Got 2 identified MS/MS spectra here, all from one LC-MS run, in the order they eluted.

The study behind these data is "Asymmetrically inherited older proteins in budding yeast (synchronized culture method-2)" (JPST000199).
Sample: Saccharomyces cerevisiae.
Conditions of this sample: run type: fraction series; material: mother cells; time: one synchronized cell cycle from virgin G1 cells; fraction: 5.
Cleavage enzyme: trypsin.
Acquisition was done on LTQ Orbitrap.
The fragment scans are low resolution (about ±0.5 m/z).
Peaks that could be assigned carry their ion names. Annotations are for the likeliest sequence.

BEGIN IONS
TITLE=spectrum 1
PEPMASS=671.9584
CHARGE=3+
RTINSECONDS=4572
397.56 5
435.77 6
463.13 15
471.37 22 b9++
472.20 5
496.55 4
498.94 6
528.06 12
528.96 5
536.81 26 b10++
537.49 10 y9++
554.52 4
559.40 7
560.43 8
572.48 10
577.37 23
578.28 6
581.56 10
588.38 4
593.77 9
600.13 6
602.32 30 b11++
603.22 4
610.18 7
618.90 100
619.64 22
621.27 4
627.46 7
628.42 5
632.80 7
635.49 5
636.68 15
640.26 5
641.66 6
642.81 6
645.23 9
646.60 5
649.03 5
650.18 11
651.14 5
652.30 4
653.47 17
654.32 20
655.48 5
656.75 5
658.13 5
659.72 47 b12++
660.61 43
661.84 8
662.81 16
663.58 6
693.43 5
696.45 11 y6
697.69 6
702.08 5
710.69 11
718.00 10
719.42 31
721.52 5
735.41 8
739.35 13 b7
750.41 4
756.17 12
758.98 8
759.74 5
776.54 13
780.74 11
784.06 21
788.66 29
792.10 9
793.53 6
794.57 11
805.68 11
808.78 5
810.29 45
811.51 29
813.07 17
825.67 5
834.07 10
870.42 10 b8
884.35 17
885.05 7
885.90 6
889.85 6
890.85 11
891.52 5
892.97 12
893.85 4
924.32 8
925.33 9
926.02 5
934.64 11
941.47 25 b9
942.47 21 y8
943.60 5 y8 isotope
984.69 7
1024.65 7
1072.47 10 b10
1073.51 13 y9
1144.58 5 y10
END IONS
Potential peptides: {"HAGMVENMAMMDLNDNSK(+6.02)": "85%", "other": "15%"}
Theoretical neutral mass: 2012.8520 Da

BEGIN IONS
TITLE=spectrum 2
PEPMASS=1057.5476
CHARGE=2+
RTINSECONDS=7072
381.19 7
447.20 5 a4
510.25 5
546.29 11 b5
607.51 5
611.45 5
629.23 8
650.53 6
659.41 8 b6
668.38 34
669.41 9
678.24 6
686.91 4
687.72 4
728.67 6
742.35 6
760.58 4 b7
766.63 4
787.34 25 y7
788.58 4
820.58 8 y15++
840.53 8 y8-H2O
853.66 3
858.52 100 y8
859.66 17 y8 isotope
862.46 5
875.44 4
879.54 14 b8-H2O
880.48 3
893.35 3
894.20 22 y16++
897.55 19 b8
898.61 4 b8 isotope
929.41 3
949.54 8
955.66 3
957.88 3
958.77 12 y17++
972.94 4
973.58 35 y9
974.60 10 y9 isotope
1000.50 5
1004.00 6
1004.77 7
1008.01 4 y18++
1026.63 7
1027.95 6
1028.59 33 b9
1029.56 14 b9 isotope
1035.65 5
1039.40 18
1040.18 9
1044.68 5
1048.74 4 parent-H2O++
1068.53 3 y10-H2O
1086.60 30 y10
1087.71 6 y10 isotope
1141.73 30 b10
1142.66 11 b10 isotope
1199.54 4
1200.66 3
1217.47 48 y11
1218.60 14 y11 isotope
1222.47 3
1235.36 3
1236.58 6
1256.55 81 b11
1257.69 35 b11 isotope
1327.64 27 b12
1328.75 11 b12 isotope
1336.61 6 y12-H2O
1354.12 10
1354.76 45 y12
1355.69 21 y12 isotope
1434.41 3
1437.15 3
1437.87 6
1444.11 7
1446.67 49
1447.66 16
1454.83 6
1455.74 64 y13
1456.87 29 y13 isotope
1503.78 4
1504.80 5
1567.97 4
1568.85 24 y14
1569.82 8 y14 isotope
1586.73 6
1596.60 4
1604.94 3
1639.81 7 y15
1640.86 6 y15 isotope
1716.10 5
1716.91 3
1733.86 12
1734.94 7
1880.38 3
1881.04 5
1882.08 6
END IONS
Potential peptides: {"VVEFAITHMIDALGTEFSK(+6.02)": "99%"}
Theoretical neutral mass: 2113.0861 Da